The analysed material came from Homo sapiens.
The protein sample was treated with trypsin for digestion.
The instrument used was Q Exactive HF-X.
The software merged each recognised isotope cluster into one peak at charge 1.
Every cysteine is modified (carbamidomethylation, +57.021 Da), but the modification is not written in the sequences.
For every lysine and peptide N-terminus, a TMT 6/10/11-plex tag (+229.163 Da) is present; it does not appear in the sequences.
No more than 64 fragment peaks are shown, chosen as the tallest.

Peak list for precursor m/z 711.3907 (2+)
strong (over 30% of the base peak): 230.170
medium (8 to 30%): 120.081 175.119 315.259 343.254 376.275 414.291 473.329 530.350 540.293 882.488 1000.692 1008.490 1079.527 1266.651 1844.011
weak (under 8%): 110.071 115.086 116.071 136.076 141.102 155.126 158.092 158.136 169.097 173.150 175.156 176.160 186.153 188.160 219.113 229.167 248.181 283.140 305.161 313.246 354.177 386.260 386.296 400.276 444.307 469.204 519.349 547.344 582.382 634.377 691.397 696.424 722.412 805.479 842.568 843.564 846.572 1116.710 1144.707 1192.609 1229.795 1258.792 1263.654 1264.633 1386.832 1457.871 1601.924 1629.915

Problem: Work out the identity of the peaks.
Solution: y1 +R = 175.119 | y4 +FAF = 540.293 | y9 = 1008.490 | y10 +A = 1079.527 | b1 +I = 343.254 | b2 +A = 414.291 | b4 +PA = 582.382 | b5 +N = 696.424 | b7 +AD = 882.488 | y1-NH3 = 158.092 | y2-NH3 = 305.161 | a1 = 315.259 | a2 = 386.296 | int(PAN) = 283.140 | int(APAN) = 354.177 | int(PANAD) = 469.204 | imm F = 120.081 | intact tag = 230.170

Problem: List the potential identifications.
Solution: IAPANADFAFR (prob. 0.99)

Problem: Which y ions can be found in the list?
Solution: y1, y4, y9 and y10.

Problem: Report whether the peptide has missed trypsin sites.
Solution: None were missed.